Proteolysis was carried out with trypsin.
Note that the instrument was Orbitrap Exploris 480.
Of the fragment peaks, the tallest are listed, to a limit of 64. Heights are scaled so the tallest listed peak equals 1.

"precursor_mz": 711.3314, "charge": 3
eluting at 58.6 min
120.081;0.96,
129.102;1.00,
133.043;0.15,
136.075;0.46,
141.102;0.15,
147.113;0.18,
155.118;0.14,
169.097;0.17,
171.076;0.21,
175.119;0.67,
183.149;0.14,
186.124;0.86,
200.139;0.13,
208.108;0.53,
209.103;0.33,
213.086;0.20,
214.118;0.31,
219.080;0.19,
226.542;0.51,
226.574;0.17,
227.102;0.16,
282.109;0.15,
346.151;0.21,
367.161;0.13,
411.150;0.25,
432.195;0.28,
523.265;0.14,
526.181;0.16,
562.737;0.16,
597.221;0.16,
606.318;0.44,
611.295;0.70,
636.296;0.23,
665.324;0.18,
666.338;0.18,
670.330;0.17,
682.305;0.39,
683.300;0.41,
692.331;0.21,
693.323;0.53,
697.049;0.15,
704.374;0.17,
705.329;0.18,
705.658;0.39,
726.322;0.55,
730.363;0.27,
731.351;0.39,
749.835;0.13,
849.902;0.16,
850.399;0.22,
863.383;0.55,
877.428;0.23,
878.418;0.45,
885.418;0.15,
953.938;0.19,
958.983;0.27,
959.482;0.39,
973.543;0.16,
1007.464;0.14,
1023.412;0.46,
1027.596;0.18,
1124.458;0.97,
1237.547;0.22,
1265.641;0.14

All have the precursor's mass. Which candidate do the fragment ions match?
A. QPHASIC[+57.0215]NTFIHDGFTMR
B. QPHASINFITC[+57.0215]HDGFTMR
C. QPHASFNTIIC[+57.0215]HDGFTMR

Option B, QPHASINFITC[+57.0215]HDGFTMR.

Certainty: 0.99
Fragment annotation:
y1 +R 175.119
y5 611.295
y6 +D 726.322
y7 +H 863.383
y7 2+ 432.195
y8 +C[+57.0215] 1023.412
y9 +T 1124.458
y9 2+ 562.737
y10 +I 1237.547
y12 2+ +NF 749.835
y14 2+ +SI 849.902
y15 2+ +A 885.418
y16 2+ +H 953.938
y16 3+ 636.296
b2-H2O 208.108
b3-NH3 346.151
b7-H2O 730.363
b7-NH3 731.351
b8-H2O 877.428
b8-NH3 878.418
parent-H2O 3+ 705.329
parent-NH3 3+ 705.658
internal-HA 209.103
imm(F) 120.081
imm(C(cam)) 133.043
y14 2+ iso1 850.399